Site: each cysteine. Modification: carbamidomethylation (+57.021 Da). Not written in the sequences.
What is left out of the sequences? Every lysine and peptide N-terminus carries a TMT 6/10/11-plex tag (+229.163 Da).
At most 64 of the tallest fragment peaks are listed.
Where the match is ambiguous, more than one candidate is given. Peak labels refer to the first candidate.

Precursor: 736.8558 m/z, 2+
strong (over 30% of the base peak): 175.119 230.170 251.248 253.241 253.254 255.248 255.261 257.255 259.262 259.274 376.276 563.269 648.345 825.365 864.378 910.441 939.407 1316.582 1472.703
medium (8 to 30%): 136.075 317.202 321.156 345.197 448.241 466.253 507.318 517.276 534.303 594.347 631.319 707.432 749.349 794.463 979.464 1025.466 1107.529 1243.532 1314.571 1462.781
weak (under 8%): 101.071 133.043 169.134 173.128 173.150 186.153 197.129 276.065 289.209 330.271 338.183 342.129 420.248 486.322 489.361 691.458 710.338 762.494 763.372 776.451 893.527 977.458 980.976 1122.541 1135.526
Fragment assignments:
m/z 175.119: y1 +R
m/z 338.183: y2 +Y
m/z 534.303: y4 +PV
m/z 648.345: y5 +N
m/z 763.372: y6 +D
m/z 910.441: y7 +F
m/z 1025.466: y8 +N(deam)
m/z 317.202: b1 +S
m/z 448.241: b2 +M
m/z 563.269: b3 +N(deam)
m/z 710.338: b4 +F
m/z 825.365: b5 +D
m/z 939.407: b6 +N
m/z 1135.526: b8 +PV
m/z 321.156: y2-NH3
m/z 517.276: y4-NH3
m/z 631.319: y5-NH3
m/z 289.209: a1
m/z 420.248: a2
m/z 1107.529: a8
m/z 1472.703: precursor
m/z 136.075: imm Y
m/z 230.170: tag ion
Matches:
* SMN(deam)FDNPVYR (confidence 99%)
Modifications: deamidation on N3; Matched intensity: 43%; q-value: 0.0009; Order not fixed by the main ion series: P7-V8

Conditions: Sample from Mytilus galloprovincialis. Sample conditions: material: oocytes; multiplexed conditions: seawater control, DMSO 1.5 M, ethylene glycol 1.5 M, each cryoprotectant with flash freezing or monitored slow freezing; fraction: 3. The proteins underwent trypsin digestion. Measured on LTQ Orbitrap Elite.